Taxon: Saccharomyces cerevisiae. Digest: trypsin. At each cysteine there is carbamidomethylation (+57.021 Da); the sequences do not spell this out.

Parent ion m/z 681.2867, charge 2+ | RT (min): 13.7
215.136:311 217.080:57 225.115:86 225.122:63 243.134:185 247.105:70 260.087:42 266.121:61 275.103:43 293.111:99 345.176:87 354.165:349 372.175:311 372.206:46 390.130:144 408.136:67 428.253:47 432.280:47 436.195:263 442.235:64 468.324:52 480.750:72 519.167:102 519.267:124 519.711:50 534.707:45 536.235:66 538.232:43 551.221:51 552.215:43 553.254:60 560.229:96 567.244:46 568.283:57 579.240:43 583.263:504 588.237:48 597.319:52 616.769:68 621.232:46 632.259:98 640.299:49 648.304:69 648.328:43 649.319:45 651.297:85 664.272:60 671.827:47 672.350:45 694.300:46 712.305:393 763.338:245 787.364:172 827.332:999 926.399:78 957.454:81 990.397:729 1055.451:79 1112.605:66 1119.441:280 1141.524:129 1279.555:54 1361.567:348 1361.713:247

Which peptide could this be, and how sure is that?
ELEYDEFM(+15.99)NR
Confidence: near certain, 99%

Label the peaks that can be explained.
436.195 y3
583.263 y4
712.305 y5
827.332 y6
990.397 y7
1119.441 y8
560.229 y8++
616.769 y9++
243.134 b2
372.175 b3
519.267 y4-CH4SO
648.304 y5-CH4SO
694.300 y5-H2O
763.338 y6-CH4SO
926.399 y7-CH4SO
551.221 y8-H2O++
225.122 b2-H2O
354.165 b3-H2O
632.259 b5-H2O
215.136 a2
1361.567 p
275.103 internal-EY-H2O
293.111 internal-EY
390.130 internal-EYD-H2O
408.136 internal-EYD

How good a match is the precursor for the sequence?
m/z (calc) = 681.2875; error = -1.2 ppm.

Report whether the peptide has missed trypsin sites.
Count: 0.

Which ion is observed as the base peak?
m/z 827.332 is due to y6, that is, the last 6 residues (DEFMNR), charge 1+.